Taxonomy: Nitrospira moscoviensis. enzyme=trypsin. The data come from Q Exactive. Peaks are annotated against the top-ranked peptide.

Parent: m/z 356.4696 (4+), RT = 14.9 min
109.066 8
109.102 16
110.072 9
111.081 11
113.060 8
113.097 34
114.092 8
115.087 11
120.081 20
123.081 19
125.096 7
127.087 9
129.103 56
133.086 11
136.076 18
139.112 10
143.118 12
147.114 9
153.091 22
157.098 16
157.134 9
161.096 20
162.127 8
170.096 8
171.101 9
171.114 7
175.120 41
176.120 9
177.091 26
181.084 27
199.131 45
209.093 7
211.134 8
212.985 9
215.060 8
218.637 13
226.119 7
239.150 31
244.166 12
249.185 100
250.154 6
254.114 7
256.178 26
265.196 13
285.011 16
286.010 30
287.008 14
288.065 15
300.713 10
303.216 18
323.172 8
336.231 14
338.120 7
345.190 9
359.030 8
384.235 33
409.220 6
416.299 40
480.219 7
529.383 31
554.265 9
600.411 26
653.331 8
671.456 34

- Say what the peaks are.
    175.12 y1
  303.22 y2
  416.30 y3
  529.38 y4
  265.20 y4(2+)
  600.41 y5
  300.71 y5(2+)
  671.46 y6
  336.23 y6(2+)
  256.18 b2
  384.24 b3
  653.33 b6
  239.15 b2-NH3

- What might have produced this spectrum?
  VRQPDGVAAIIKR (0.99)

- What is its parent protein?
  3-dehydroquinate synthase (aroB, A0A0K2G9M9), residues 213 to 225.

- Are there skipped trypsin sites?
  Yes: after R2 and K12 (2 in all).